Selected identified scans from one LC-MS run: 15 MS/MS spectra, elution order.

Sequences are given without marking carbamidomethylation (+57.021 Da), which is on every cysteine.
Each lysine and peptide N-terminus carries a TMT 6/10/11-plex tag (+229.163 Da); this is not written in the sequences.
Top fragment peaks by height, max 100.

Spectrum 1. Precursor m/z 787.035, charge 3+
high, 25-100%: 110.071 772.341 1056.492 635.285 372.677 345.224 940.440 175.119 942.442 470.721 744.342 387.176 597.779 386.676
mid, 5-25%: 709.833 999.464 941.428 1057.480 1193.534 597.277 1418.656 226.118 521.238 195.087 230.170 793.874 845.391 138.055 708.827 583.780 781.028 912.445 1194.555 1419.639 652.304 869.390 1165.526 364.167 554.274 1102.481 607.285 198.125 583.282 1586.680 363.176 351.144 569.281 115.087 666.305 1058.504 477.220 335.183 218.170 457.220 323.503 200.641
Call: MCNHPAPQHGGPPCAGDAVR as its M+1 isotope
Confidence: near certain, 99%
Modifications: only the fixed ones; Matched intensity: 78%; Bond coverage: 12 of 19; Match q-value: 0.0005
Annotated peaks:
mz,ion
175.119,y1
345.224,y3
845.391,y8
942.442,y9
999.464,y10
1056.492,y11
1193.534,y12
597.277,y12^2
1418.656,y14
709.833,y14^2
793.874,y16^2
521.238,b2
635.285,b3
772.341,b4
386.676,b4^2
869.390,b5
940.440,b6
470.721,b6^2
1165.526,b8
583.282,b8^2
708.827,b11^2
652.304,y13-H2O^2
607.285,a3
744.342,a4
781.028,prec-NH3^3
195.087,HG internal
198.125,PQ-CO internal
226.118,PQ internal
363.176,PQH internal
477.220,PQHGG internal
110.071,imm. H
230.170,tag ion
387.176,b4^2 13C
583.780,b8^2 13C
597.779,y12^2 13C

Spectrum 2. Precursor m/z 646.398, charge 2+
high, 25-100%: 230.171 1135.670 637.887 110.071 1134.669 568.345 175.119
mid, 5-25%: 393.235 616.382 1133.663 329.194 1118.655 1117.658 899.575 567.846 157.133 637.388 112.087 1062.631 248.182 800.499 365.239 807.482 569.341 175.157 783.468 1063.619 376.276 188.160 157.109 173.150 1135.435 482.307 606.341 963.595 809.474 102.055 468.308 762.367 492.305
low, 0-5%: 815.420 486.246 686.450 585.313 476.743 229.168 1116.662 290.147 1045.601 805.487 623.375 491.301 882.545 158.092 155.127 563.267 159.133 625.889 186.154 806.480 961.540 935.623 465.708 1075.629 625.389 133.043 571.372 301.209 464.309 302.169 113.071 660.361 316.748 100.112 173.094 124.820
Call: YVNKPGR
Confidence: very likely, 95%
Modifications: only the fixed ones; Matched intensity: 43%; Bond coverage: 5 of 6; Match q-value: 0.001; Protein match: Histidine-rich glycoprotein (FETUB, A0A8C0NY37); Species: Canis lupus
Annotated peaks:
mz,ion
175.119,y1
329.194,y3
686.450,y4
800.499,y5
899.575,y6
393.235,b1
492.305,b2
606.341,b3
963.595,b4
482.307,b4^2
1117.658,b6
157.109,y1-H2O
158.092,y1-NH3
783.468,y5-NH3
882.545,y6-NH3
365.239,a1
464.309,a2
637.388,prec-H2O^2
637.887,prec-NH3^2
112.087,imm. R-NH3
230.171,tag ion
1118.655,b6 13C

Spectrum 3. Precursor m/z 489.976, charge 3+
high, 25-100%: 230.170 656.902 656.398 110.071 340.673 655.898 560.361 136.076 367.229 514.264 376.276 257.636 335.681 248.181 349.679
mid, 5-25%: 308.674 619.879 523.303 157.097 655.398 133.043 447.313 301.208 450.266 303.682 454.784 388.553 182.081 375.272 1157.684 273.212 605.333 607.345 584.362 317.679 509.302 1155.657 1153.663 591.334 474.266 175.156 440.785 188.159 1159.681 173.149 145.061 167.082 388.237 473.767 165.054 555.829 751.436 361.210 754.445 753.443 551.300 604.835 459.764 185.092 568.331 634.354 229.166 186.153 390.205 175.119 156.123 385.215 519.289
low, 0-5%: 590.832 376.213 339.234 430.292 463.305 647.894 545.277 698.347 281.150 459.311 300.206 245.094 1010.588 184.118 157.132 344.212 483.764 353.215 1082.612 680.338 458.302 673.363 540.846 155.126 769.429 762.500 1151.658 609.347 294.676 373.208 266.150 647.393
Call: ASYKPSK
Confidence: very likely, 90%
Modifications: only the fixed ones; Matched intensity: 22%; Bond coverage: 6 of 6; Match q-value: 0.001
Annotated peaks:
mz,ion
376.276,y1
463.305,y2
560.361,y3
459.311,y4^2
540.846,y5^2
584.362,y6^2
301.208,b1
388.237,b2
551.300,b3
454.784,b4^2
273.212,a1
523.303,a3
136.076,imm. Y
230.170,tag ion

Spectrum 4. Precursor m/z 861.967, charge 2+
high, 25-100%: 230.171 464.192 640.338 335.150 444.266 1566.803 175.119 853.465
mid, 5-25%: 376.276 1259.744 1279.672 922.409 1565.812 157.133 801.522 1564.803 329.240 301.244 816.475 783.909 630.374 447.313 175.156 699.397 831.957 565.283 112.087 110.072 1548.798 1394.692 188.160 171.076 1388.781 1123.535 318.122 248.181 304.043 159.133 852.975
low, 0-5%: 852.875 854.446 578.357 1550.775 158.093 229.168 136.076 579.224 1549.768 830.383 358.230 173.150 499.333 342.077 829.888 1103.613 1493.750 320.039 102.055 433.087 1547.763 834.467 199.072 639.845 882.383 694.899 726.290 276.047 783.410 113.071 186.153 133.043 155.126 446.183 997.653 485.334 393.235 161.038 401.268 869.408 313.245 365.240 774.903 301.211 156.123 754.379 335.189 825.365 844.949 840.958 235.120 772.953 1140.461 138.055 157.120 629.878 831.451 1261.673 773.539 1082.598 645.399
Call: VDKPVFN(+0.98)ECR
Confidence: near certain, 99%
Modifications: deamidation on N7; Matched intensity: 58%; Bond coverage: 9 of 9; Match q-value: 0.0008
Annotated peaks:
mz,ion
175.119,y1
335.150,y2
464.192,y3
579.224,y4
726.290,y5
825.365,y6
922.409,y7
1279.672,y8
640.338,y8^2
1394.692,y9
329.240,b1
444.266,b2
801.522,b3
997.653,b5
499.333,b5^2
1259.744,b7
630.374,b7^2
1388.781,b8
694.899,b8^2
1548.798,b9
774.903,b9^2
158.093,y1-NH3
318.122,y2-NH3
446.183,y3-H2O
1261.673,y8-H2O
301.244,a1
773.539,a3
853.465,prec-NH3^2
102.055,imm. E
112.087,imm. R-NH3
133.043,imm. C(cam)
230.171,tag ion

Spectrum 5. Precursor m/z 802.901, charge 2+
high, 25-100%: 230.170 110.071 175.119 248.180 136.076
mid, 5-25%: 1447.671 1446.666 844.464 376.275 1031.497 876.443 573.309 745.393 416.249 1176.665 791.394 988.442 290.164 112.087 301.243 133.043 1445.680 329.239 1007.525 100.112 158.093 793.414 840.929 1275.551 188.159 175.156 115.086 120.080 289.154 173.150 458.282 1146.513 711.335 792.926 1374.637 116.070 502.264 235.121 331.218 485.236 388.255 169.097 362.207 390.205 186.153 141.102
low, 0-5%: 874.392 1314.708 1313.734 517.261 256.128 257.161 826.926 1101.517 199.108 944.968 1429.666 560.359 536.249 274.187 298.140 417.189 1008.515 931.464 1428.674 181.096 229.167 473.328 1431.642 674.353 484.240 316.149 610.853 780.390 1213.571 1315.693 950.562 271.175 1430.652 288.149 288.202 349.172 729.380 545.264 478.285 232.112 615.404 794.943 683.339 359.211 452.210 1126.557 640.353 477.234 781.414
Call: CSSFYNLPTER as its M+2 isotope
Confidence: near certain, 99%
Modifications: only the fixed ones; Matched intensity: 33%; Bond coverage: 7 of 10; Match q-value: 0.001; Protein match: Complement C3 (LOC484960, A0A8C0P4C6); Species: Canis lupus
Annotated peaks:
mz,ion
175.119,y1
502.264,y4
729.380,y6
1126.557,y9
1213.571,y10
390.205,b1
477.234,b2
711.335,b4
874.392,b5
988.442,b6
1101.517,b7
1428.674,b10
158.093,y1-NH3
485.236,y4-NH3
362.207,a1
683.339,a4
112.087,imm. R-NH3
120.080,imm. F
133.043,imm. C(cam)
136.076,imm. Y
230.170,tag ion
1429.666,b10 13C

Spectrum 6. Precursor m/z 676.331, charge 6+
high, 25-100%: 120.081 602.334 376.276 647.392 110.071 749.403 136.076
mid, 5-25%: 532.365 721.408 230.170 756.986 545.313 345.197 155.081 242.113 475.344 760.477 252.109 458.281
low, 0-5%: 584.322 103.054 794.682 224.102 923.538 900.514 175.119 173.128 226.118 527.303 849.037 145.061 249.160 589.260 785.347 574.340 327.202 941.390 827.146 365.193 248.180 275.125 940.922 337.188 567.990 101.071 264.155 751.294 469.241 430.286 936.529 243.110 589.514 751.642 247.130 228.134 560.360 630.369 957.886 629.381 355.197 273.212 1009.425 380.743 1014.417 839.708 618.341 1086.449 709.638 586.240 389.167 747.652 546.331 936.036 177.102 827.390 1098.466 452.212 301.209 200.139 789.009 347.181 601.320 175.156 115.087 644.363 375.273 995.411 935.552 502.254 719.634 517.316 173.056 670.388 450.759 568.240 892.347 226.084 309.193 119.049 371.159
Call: DLSGFPGSLNQQEEDDRDCVHHHNIYIN(+0.98)GVK
Confidence: very likely, 90%
Modifications: deamidation on N28; Matched intensity: 78%; Bond coverage: 12 of 30; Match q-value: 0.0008; Protein match: Alpha-2-macroglobulin (A2M, A0A8C0PDB0); Species: Canis lupus
Annotated peaks:
mz,ion
376.276,y1
475.344,y2
532.365,y3
647.392,y4
760.477,y5
380.743,y5^2
923.538,y6
644.363,y9^2
345.197,b1
458.281,b2
545.313,b3
602.334,b4
749.403,b5
629.381,y4-H2O
630.369,y4-NH3
527.303,b3-H2O
584.322,b4-H2O
430.286,a2
517.316,a3
574.340,a4
721.408,a5
145.061,SG internal
155.081,PG internal
173.056,N(+0.98)G internal
200.139,LN-CO internal
224.102,PGS-H2O internal
228.134,LN internal
242.113,PGS internal
243.110,NQ internal
247.130,HH-CO internal
252.109,HN internal
275.125,HH internal
355.197,PGSL internal
365.193,HNI internal
389.167,HHN internal
469.241,PGSLN internal
502.254,HHNI internal
101.071,imm. Q
110.071,imm. H
120.081,imm. F
136.076,imm. Y
230.170,tag ion

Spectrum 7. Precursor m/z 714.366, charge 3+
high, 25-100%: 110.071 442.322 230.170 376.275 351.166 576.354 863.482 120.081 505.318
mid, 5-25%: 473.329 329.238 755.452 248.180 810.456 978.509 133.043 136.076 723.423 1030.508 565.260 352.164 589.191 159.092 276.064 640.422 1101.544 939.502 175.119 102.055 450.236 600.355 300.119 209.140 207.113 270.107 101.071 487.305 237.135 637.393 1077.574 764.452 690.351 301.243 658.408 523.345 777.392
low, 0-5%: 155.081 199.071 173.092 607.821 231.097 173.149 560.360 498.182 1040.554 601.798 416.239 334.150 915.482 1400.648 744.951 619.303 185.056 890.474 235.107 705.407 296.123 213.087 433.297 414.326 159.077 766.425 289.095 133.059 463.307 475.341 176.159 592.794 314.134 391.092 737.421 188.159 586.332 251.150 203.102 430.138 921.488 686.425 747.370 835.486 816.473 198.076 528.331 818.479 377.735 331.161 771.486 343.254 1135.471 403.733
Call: VIPTDCDATESFAEK
Confidence: near certain, 99%
Modifications: only the fixed ones; Matched intensity: 47%; Bond coverage: 13 of 14; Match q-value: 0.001
Annotated peaks:
mz,ion
376.275,y1
505.318,y2
576.354,y3
723.423,y4
810.456,y5
939.502,y6
1040.554,y7
329.238,b1
442.322,b2
640.422,b4
755.452,b5
915.482,b6
1030.508,b7
1101.544,b8
487.305,y2-H2O
705.407,y4-H2O
921.488,y6-H2O
1400.648,b11-H2O
301.243,a1
414.326,a2
296.123,PTD-H2O internal
314.134,PTD internal
391.092,DCD internal
589.191,PTDCD internal
102.055,imm. E
120.081,imm. F
133.043,imm. C(cam)
230.170,tag ion

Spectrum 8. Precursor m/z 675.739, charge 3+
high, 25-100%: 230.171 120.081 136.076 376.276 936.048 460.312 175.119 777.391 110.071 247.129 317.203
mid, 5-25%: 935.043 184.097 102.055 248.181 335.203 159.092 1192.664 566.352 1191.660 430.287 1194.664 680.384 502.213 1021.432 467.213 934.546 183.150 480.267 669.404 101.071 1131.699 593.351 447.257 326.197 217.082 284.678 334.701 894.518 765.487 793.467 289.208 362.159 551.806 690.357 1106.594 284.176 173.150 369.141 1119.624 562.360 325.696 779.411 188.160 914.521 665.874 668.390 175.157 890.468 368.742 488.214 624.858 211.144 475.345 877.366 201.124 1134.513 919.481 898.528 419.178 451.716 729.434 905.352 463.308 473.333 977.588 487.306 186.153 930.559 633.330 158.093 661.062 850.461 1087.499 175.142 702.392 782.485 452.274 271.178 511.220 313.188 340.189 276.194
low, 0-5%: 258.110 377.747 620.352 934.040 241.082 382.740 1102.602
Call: SYLSLTPDKWK
Confidence: near certain, 99%
Modifications: only the fixed ones; Matched intensity: 30%; Bond coverage: 9 of 10; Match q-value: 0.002
Annotated peaks:
mz,ion
376.276,y1
562.360,y2
460.312,y3^2
1131.699,y5
566.352,y5^2
317.203,b1
480.267,b2
593.351,b3
680.384,b4
793.467,b5
894.518,b6
1106.594,b8
289.208,a1
452.274,a2
136.076,imm. Y
159.092,imm. W
230.171,tag ion

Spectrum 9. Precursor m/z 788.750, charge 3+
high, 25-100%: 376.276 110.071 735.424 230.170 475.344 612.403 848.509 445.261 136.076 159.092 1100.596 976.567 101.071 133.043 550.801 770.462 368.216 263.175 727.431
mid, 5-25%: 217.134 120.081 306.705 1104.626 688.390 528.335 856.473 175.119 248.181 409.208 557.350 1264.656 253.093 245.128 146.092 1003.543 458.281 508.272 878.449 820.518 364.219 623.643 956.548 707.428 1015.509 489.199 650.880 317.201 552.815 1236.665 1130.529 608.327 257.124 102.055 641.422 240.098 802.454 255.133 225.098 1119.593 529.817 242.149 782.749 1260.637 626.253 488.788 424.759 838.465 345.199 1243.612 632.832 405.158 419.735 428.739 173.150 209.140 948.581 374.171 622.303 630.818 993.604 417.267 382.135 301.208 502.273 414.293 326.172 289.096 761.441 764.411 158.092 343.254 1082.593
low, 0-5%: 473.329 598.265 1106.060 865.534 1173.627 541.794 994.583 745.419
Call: ALNLEWYIDHNNAYQLR as its M+2 isotope
Confidence: very likely, 90%
Modifications: only the fixed ones; Matched intensity: 27%; Bond coverage: 12 of 16; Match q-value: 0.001; Protein match: Complement C3 (LOC484960, A0A8C0P4C6); Species: Canis lupus
Annotated peaks:
mz,ion
175.119,y1
764.411,y6
878.449,y7
1015.509,y8
1130.529,y9
1243.612,y10
622.303,y10^2
301.208,b1
414.293,b2
528.335,b3
641.422,b4
770.462,b5
956.548,b6
1119.593,b7
158.092,y1-NH3
101.071,imm. Q
102.055,imm. E
110.071,imm. H
136.076,imm. Y
159.092,imm. W
230.170,tag ion

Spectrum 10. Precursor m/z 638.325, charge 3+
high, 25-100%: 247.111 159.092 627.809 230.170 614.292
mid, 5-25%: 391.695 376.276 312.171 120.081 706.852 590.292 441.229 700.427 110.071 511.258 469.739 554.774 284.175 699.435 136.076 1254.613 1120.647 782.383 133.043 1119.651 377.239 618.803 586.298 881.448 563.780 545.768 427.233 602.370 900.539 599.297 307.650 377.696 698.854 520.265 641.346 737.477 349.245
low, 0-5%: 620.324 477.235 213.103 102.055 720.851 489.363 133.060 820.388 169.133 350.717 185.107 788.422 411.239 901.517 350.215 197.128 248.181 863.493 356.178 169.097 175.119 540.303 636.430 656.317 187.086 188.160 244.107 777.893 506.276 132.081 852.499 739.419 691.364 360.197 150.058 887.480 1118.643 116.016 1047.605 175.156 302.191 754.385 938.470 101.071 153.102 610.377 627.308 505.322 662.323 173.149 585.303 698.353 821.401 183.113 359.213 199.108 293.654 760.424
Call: SCHPAVGTSAGWIIPM
Confidence: near certain, 99%
Modifications: only the fixed ones; Matched intensity: 57%; Bond coverage: 14 of 15; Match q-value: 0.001
Annotated peaks:
mz,ion
150.058,y1
247.111,y2
360.197,y3
477.235,b2
614.292,b3
307.650,b3^2
356.178,b4^2
782.383,b5
391.695,b5^2
881.448,b6
441.229,b6^2
938.470,b7
469.739,b7^2
520.265,b8^2
563.780,b9^2
599.297,b10^2
1254.613,b11
627.809,b11^2
720.851,b12^2
511.258,b8-H2O^2
554.774,b9-H2O^2
590.292,b10-H2O^2
618.803,b11-H2O^2
586.298,a3
754.385,a5
169.097,PA internal
244.107,GW internal
110.071,imm. H
133.043,imm. C(cam)
159.092,imm. W
230.170,tag ion

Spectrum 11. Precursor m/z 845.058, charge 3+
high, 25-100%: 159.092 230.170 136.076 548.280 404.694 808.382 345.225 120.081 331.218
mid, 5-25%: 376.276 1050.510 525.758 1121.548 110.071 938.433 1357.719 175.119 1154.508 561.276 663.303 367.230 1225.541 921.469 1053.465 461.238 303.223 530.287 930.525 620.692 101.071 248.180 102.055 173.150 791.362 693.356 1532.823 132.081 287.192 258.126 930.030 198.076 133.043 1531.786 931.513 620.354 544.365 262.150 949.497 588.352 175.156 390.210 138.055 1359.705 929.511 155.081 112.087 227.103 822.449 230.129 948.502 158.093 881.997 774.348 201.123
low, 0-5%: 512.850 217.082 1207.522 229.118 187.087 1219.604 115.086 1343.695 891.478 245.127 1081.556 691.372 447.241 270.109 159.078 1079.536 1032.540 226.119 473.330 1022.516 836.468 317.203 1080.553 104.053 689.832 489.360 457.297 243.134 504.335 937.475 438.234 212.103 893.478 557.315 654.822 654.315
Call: HYYDLEAWATDFQDGTGASR as its M+1 isotope
Confidence: near certain, 99%
Modifications: only the fixed ones; Matched intensity: 65%; Bond coverage: 17 of 19; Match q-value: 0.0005; Protein match: Corticosteroid-binding globulin (SERPINA6, A0A8C0MW95); Species: Canis lupus
Annotated peaks:
mz,ion
175.119,y1
262.150,y2
390.210,y4
548.280,y6
663.303,y7
791.362,y8
938.433,y9
1053.465,y10
1154.508,y11
1225.541,y12
367.230,b1
530.287,b2
693.356,b3
808.382,b4
404.694,b4^2
921.469,b5
461.238,b5^2
1050.510,b6
525.758,b6^2
1121.548,b7
561.276,b7^2
654.315,b8^2
689.832,b9^2
158.093,y1-NH3
245.127,y2-NH3
774.348,y8-NH3
1207.522,y12-H2O
893.478,a5
1022.516,a6
159.078,GT internal
201.123,DL-CO internal
217.082,TD internal
229.118,DL internal
230.129,AW-CO internal
243.134,LE internal
258.126,AW internal
101.071,imm. Q
102.055,imm. E
110.071,imm. H
112.087,imm. R-NH3
120.081,imm. F
136.076,imm. Y
159.092,imm. W
230.170,tag ion
654.822,b8^2 13C

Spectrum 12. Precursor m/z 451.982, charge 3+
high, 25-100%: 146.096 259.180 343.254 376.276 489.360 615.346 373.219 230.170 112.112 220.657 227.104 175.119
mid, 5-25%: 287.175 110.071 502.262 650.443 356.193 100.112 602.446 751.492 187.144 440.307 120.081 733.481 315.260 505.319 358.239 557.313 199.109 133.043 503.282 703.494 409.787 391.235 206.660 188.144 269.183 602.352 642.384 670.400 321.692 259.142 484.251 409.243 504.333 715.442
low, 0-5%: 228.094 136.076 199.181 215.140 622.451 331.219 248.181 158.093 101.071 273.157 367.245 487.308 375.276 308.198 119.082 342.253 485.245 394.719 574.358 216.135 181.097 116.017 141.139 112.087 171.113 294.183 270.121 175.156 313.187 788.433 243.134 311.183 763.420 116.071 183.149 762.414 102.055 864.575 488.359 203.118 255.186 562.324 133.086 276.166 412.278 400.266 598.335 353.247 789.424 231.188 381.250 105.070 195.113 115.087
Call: LPPLTLLK as its M+1 isotope
Confidence: near certain, 99%
Modifications: only the fixed ones; Matched intensity: 31%; Bond coverage: 6 of 7; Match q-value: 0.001
Annotated peaks:
mz,ion
376.276,y1
489.360,y2
602.446,y3
703.494,y4
343.254,b1
440.307,b2
650.443,b4
751.492,b5
864.575,b6
733.481,b5-H2O
315.260,a1
622.451,a4
308.198,PPL internal
409.243,PPLT internal
230.170,tag ion

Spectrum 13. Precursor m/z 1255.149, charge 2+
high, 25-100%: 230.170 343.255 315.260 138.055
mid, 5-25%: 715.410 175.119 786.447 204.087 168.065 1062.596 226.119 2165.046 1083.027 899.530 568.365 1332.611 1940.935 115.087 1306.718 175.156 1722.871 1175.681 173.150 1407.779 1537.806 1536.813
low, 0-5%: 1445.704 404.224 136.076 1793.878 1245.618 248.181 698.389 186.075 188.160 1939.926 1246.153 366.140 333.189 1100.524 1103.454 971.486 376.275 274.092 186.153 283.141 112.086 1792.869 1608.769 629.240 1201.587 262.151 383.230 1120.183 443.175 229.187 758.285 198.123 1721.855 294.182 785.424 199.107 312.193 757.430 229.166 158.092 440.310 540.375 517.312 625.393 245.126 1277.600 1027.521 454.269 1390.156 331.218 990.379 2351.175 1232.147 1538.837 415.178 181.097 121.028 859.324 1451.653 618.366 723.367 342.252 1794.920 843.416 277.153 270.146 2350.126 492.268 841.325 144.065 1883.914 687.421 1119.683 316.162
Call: LPQGCGEQ(+0.98)TMIYLAPTLAASR as its M+2 isotope
Confidence: very likely, 90%
Modifications: deamidation on Q8; Matched intensity: 75%; Bond coverage: 19 of 20
Annotated peaks:
mz,ion
175.119,y1
262.151,y2
333.189,y3
404.224,y4
517.312,y5
618.366,y6
715.410,y7
786.447,y8
899.530,y9
1062.596,y10
1175.681,y11
1306.718,y12
1407.779,y13
1536.813,y14
1722.871,y16
1939.926,y18
2165.046,y20
1083.027,y20^2
343.255,b1
440.310,b2
568.365,b3
625.393,b4
785.424,b5
971.486,b7
1100.524,b8
1201.587,b9
1332.611,b10
1445.704,b11
1608.769,b12
1721.855,b13
1792.869,b14
158.092,y1-NH3
245.126,y2-NH3
316.162,y3-NH3
698.389,y7-NH3
315.260,a1
540.375,a3
1245.618,prec-NH3^2
181.097,PT-H2O internal
198.123,PQ-CO internal
199.107,PT internal
226.119,PQ internal
270.146,APT internal
277.153,IY internal
283.141,PQG internal
294.182,PTL-H2O internal
312.193,PTL internal
383.230,LAPT internal
443.175,PQGC internal
454.269,PTLAA internal
629.240,PQGCGE internal
112.086,imm. R-NH3
136.076,imm. Y
230.170,tag ion
1537.806,y14 13C
1793.878,b14 13C
1940.935,y18 13C

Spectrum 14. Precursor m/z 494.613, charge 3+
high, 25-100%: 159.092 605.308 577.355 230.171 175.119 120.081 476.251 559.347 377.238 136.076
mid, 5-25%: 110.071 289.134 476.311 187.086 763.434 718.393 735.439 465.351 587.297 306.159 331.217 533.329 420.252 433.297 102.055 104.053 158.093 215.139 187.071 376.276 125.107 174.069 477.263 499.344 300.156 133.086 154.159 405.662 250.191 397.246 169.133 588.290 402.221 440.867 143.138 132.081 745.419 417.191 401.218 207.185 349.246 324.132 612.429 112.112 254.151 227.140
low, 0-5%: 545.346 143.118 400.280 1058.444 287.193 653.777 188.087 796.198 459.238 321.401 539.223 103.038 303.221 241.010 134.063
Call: FVTWIEGIMR as its M+1 isotope
Confidence: near certain, 99%
Modifications: only the fixed ones; Matched intensity: 61%; Bond coverage: 7 of 9; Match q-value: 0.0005; Protein match: Plasminogen (PLG, P80009); Species: Canis lupus
Annotated peaks:
mz,ion
175.119,y1
306.159,y2
605.308,y5
718.393,y6
377.238,b1
476.311,b2
577.355,b3
763.434,b4
158.093,y1-NH3
289.134,y2-NH3
402.221,y3-NH3
459.238,y4-NH3
587.297,y5-H2O
559.347,b3-H2O
745.419,b4-H2O
349.246,a1
735.439,a4
187.071,EG internal
300.156,IEG internal
401.218,TWI internal
102.055,imm. E
104.053,imm. M
120.081,imm. F
159.092,imm. W
230.171,tag ion

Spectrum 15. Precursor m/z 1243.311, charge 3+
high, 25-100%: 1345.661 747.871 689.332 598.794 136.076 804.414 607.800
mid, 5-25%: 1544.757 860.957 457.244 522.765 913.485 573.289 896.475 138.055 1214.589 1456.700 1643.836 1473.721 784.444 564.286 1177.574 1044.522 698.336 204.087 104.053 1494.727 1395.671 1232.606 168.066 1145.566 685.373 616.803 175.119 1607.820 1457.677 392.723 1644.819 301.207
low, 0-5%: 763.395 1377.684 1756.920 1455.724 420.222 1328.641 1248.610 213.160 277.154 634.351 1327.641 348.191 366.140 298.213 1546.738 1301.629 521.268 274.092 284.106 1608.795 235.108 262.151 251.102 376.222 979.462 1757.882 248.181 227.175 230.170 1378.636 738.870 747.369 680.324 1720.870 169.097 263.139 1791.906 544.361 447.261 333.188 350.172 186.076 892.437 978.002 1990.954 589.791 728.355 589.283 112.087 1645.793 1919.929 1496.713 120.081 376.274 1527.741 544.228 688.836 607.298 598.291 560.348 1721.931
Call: APSAEVEMTSYVLLAYLVAQP(+15.99)APTSEELTSASR as its M+1 isotope
Confidence: near certain, 99%
Modifications: oxidation on P21; Matched intensity: 24%; Bond coverage: 21 of 32; Protein match: Alpha-2-macroglobulin (A2M, A0A8C0PDB0); Species: Canis lupus
Annotated peaks:
mz,ion
175.119,y1
262.151,y2
333.188,y3
420.222,y4
521.268,y5
634.351,y6
763.395,y7
892.437,y8
979.462,y9
1177.574,y11
589.283,y11^2
1248.610,y12
301.207,b1
685.373,b5
784.444,b6
913.485,b7
1044.522,b8
1145.566,b9
1232.606,b10
1395.671,b11
1494.727,b12
1607.820,b13
1214.589,b10-H2O
298.213,LLA internal
348.191,LAY internal
350.172,SYV internal
376.222,YVL internal
447.261,AYLV internal
544.228,PTSEE internal
104.053,imm. M
112.087,imm. R-NH3
136.076,imm. Y
230.170,tag ion

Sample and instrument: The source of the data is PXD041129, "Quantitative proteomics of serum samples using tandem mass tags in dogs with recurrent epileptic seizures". The sample was obtained from Canis lupus. Sample conditions: material: serum. Protease: trypsin. Recorded on Q Exactive.